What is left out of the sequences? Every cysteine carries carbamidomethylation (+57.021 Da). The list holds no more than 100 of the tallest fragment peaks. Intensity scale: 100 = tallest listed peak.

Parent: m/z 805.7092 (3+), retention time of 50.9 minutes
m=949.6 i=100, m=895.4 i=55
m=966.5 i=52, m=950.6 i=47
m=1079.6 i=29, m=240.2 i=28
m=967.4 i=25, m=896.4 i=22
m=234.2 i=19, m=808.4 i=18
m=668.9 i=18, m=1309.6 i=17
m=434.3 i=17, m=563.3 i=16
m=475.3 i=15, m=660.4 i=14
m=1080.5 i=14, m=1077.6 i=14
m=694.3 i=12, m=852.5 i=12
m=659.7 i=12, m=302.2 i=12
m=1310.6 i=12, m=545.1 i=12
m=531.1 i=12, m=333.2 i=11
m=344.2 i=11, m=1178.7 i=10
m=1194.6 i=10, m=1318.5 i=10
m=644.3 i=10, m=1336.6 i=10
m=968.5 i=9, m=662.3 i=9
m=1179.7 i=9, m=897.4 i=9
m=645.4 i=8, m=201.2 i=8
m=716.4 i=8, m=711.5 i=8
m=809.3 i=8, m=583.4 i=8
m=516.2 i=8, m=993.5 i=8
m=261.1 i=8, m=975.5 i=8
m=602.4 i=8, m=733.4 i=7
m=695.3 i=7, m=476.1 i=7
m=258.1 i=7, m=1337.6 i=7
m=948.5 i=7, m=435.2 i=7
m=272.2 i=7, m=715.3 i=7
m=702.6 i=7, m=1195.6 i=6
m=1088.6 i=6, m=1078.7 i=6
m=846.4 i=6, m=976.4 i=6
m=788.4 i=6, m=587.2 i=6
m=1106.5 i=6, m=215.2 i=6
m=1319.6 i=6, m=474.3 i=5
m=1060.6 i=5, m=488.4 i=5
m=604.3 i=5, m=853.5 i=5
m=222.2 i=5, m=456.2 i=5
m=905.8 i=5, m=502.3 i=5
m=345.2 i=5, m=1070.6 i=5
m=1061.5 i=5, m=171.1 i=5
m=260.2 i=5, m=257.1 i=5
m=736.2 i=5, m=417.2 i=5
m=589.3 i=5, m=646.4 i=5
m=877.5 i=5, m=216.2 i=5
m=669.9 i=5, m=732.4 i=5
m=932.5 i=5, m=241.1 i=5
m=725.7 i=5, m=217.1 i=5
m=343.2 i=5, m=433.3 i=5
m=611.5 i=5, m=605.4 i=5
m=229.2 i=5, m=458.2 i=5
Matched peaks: y2 +SK (234.2) | y3 +V (333.2) | y4 +T (434.3) | y5 +E (563.3) | y6 +M (694.3) | y7 +N (808.4) | y8 +S (895.4) | y9 +A (966.5) | y11 +DL (1194.6) | y12 +D (1309.6) | b2 +EK (258.1) | b4 +SE (474.3) | b6 +MK (733.4) | b8 +ME (993.5) | b9 +I (1106.5) | b10++ +D (611.5) | b11 +D (1336.6) | b11++ (668.9) | y4-NH3 (417.2) | y8-H2O (877.5) | y9-H2O (948.5) | b2-H2O (240.2) | b4-H2O (456.2) | b5-H2O (587.2) | b7-H2O (846.4) | b8-H2O (975.5) | b9-H2O (1088.6) | b15-H2O++ (852.5) | y10 or y19++ (1079.6) | y4 M+1 (435.2) | y6 M+1 (695.3) | y7 M+1 (809.3) | y8 M+1 (896.4) | y9 M+1 (967.4) | y11 M+1 (1195.6) | y12 M+1 (1310.6) | b11 M+1 (1337.6)
Candidates: {"EKSEMKMEIDDLASNMETVSK": "near certain"}
Modifications: none | Molecular formula: C98H167N25O39S3 | Calculated monoisotopic mass: 2414.1015 Da | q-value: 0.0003 | Protein: Myosin-1 (MYH1, P12882) | Species: Homo sapiens | Order not shown by the fragments: E1-K2, S3-E4, M5-K6, M7-E8, S20-K21

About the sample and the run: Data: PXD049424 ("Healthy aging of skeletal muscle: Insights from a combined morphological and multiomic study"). The sample was sourced from Homo sapiens. Label-free proteomic profiling of healthy human skeletal muscle biopsies from two groups, to describe molecular differences in muscle under physiological conditions. The proteomes of the two groups were compared as part of a combined morphological, transcriptomic and proteomic study. Sample conditions: material: skeletal muscle biopsy; clinical group: healthy (no neuromuscular disorder); extract: whole tissue protein lysate, tryptic digest. Cleaved with trypsin. Measured on Orbitrap Fusion Lumos (HCD). Low-resolution MS/MS; allow 0.5 m/z on fragment masses.